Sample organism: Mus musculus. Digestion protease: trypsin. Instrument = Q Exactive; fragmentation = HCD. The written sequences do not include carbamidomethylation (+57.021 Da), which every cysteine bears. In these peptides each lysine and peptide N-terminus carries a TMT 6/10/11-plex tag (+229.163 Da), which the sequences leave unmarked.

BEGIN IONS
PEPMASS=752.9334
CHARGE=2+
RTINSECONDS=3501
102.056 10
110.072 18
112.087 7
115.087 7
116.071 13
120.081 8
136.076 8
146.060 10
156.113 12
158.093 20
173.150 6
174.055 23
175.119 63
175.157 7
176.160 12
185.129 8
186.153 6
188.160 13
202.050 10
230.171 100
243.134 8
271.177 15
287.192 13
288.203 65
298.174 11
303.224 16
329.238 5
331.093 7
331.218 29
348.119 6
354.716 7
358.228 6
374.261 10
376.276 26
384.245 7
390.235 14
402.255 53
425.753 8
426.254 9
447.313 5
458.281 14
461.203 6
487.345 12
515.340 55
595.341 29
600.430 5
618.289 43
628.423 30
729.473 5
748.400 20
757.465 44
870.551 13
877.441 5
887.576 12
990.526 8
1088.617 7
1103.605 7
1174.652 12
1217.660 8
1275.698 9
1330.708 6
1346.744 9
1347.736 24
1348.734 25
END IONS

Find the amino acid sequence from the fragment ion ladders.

Neutral precursor mass: 1503.852 Da, from m/z 752.9334 at charge 2+.

The y series goes from the C-terminus, and its starting value is water plus a proton (19.018):
y1 175.119: +156.101 = R
y2 288.203: +113.084 = L/I
y? 748.400: +460.197 = unidentified residues
y? 877.441: +129.041 = E
y? 990.526: +113.085 = L/I
y? 1103.605: +113.079 = L/I
y? 1174.652: +71.047 = A
MH+ minus the last y ion: 330.21 = T with the terminal +229.16

Series: b; read from: N-terminus; start: a proton (1.007):
b1 331.218: +330.211 = T with the terminal +229.16
b2 402.255: +71.037 = A
b3 515.340: +113.085 = L/I
b4 628.423: +113.083 = L/I
b5 757.465: +129.042 = E
b6 870.551: +113.086 = L/I
b? 1088.617: +218.066 = a mass that would fit A + M(+15.99), or M + S
b? 1217.660: +129.043 = E
The last b ion falls 269.19 short of MH+ minus water, which corresponds to a mass that would fit L/I + R

Together the steps give TALLEL<218.066>ELR, with each open stretch written as its mass. Mass does not tell L from I, so L stands for either.

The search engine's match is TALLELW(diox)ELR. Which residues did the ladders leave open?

The gap of 218.066 is W(diox), calculated 218.069.
Whole peptide: calculated 1503.850 Da, measured 1503.852.

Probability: 0.90
Fragment matches:
  175.119 y1
  288.203 y2
  748.400 y5
  877.441 y6
  990.526 y7
  1103.605 y8
  1174.652 y9
  331.218 b1
  402.255 b2
  515.340 b3
  628.423 b4
  757.465 b5
  870.551 b6
  1088.617 b7
  1217.660 b8
  158.093 y1-NH3
  271.177 y2-NH3
  618.289 y4-NH3
  384.245 b2-H2O
  303.224 a1
  374.261 a2
  487.345 a3
  600.430 a4
  729.473 a5
  185.129 internal AL
  243.134 internal LE
  348.119 internal W(diox)E
  461.203 internal ELW(diox)
  102.056 immonium E
  112.087 immonium R-NH3
  230.171 cleaved tag